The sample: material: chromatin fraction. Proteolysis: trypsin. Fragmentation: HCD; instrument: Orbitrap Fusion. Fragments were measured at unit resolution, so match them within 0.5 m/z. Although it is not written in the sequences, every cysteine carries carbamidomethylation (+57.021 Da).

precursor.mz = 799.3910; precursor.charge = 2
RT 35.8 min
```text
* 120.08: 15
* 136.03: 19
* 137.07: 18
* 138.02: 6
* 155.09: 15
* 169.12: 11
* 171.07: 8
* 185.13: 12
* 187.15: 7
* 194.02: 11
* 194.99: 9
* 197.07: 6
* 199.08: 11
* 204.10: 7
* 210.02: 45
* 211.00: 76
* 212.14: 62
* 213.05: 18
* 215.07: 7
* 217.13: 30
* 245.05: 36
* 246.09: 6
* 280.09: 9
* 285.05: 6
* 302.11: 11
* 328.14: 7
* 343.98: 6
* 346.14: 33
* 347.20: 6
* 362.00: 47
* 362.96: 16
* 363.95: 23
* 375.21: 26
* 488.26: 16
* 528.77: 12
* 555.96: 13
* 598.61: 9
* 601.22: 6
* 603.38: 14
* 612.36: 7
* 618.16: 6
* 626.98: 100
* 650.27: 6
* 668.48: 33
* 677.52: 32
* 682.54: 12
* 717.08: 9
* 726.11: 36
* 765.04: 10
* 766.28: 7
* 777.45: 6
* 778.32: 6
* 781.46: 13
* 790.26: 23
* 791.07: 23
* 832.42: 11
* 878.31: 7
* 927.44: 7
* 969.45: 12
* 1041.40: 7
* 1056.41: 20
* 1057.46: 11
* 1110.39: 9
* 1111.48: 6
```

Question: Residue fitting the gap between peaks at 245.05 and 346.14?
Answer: Taking the difference yields 101.09, in agreement with threonine (T), residue mass 101.05.

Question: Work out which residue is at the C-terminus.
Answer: K = lysine.

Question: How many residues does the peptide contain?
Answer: 14 amino acid residues.

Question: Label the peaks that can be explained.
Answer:
mz,ion
155.09,y1 +K[Label:13C(6)15N(2)]
212.14,y2 +G
375.21,y3 +Y
488.26,y4 +L
603.38,y5 +D
832.42,y7 +ND
969.45,y8 +H
1056.41,y9 +S
528.77,y9^2
626.98,y11^2 +PV
677.52,y12^2 +T
726.11,y13^2 +P
245.05,b2 +FP
346.14,b3 +T
1110.39,b10
555.96,b10^2
194.02,y2-H2O
668.48,y12-H2O^2
328.14,b3-H2O
217.13,a2
601.22,a6
790.26,precursor-H2O^2
136.03,imm Y
1057.46,y9 isotope
1111.48,b10 isotope

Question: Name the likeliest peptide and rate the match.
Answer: FPTPVSHNDDLYGK[Label:13C(6)15N(2)]
Estimated probability: 99%